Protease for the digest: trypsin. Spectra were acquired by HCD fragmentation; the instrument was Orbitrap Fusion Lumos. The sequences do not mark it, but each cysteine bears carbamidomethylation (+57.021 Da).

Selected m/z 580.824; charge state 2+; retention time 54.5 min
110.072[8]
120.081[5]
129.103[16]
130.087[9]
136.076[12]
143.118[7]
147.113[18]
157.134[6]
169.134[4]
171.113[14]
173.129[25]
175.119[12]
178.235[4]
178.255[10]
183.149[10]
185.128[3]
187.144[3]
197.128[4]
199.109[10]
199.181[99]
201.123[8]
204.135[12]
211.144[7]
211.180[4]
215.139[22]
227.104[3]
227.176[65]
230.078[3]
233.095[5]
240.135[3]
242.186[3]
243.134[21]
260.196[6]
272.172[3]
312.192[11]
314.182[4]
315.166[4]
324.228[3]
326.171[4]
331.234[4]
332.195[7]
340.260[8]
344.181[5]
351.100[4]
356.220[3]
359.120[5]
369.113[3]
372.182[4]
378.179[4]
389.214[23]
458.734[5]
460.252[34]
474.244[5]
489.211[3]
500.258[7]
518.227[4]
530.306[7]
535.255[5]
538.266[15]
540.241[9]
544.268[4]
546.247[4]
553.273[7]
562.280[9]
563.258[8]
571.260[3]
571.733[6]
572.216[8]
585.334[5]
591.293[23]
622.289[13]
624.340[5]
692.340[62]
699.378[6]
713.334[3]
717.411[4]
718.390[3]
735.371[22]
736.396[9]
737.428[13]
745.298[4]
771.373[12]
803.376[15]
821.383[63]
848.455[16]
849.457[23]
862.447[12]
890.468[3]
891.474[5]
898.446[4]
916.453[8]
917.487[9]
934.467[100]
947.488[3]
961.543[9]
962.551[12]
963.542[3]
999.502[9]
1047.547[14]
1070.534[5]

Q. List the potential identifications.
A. LLLETMAGQGK (prob. 99%)

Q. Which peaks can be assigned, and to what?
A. 129.103 (y1-H2O) | 130.087 (y1-NH3) | 147.113 (y1) | 199.181 (a2) | 204.135 (y2) | 215.139 (LE-CO internal) | 227.176 (b2) | 233.095 (TM internal) | 243.134 (LE internal) | 314.182 (y3-H2O) | 315.166 (y3-NH3) | 326.171 (LET-H2O internal) | 332.195 (y3) | 340.260 (b3) | 344.181 (LET internal) | 356.220 (LLE internal) | 389.214 (y4) | 458.734 (y9-H2O²⁺) | 460.252 (y5) | 591.293 (y6) | 692.340 (y7) | 803.376 (y8-H2O) | 821.383 (y8) | 916.453 (y9-H2O) | 934.467 (y9) | 1047.547 (y10)